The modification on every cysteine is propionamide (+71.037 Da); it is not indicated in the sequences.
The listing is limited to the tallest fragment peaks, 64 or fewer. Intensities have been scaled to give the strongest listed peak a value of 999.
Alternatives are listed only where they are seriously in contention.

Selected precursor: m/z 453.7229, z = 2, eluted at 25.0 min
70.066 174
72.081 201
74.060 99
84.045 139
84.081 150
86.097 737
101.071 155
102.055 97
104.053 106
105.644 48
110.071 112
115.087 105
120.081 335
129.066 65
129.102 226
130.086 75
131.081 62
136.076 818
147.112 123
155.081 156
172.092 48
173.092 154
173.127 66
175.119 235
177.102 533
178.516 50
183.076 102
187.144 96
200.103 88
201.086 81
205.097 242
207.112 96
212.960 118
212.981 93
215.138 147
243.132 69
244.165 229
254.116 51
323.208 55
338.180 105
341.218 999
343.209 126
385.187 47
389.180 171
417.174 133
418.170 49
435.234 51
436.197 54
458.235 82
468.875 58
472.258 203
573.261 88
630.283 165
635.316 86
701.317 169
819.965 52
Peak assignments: 147.11 y1; 244.17 y2; 341.22 y3; 472.26 y4; 635.32 y5; 201.09 b2; 129.10 y1-H2O; 130.09 y1-NH3; 323.21 y3-H2O; 183.08 b2-H2O; 254.12 b3-H2O; 417.17 b4-H2O; 102.06 a1; 173.09 a2; 70.07 imm. P; 84.05 imm. E-H2O; 84.08 imm. K-NH3; 104.05 imm. M; 136.08 imm. Y
Top hit: EAAYMPPK
Assignment confidence: secure
Could also be: none
PTMs: none
Elemental formula: C41H63N9O12S
Intensity explained: 44%
Bond coverage: 6 of 7
Species: Bos taurus
Precursor neutral mass: 905.431 Da

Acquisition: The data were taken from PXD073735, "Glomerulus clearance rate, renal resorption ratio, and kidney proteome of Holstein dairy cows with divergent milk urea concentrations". The sample derives from Bos taurus. Sample conditions: strain: German Holstein; material: kidney cortex and medulla; medium: total mixed ration, 15% crude protein. Digestion protease: trypsin. These spectra were measured on Q Exactive HF.